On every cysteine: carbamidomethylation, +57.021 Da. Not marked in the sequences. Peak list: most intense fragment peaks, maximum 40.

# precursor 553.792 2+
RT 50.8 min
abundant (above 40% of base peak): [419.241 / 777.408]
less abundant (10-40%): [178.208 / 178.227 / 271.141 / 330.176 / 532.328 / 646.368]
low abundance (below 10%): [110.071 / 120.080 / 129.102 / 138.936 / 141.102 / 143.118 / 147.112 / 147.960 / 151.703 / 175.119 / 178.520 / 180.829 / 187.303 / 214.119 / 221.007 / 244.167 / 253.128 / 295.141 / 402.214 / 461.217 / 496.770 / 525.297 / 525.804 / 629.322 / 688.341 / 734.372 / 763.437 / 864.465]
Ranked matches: {"SK(+114.04)MNIPFR": 0.99}
Mods: a diglycine remnant of ubiquitin on K2 | Chemical formula: C48H79N15O13S | Monoisotopic mass: 1105.5702 Da | Share of listed intensity explained: 60% | Protein match: Phosphoserine aminotransferase (PSAT1, Q9Y617) | Measured neutral mass: 1105.569 Da | Stretches of unproven order: S1-K2, P6-F7
What each peak is: imm. F at 120.080; y1 at 175.119; b2 at 330.176; y3-NH3 at 402.214; y3 at 419.241; b3 at 461.217; y4 at 532.328; y5 at 646.368; b5 at 688.341; y6 at 777.408

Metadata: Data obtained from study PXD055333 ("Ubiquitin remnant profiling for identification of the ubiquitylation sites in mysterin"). The sample comes from Homo sapiens. Recorded for this sample: strain: HEK293T; material: cells; genotype: mysterin wild type overexpression; extract: K-ε-GG ubiquitin remnant peptide enrichment. Proteolysis was carried out with trypsin. Mass spectrometer Orbitrap Fusion Lumos, fragmentation HCD.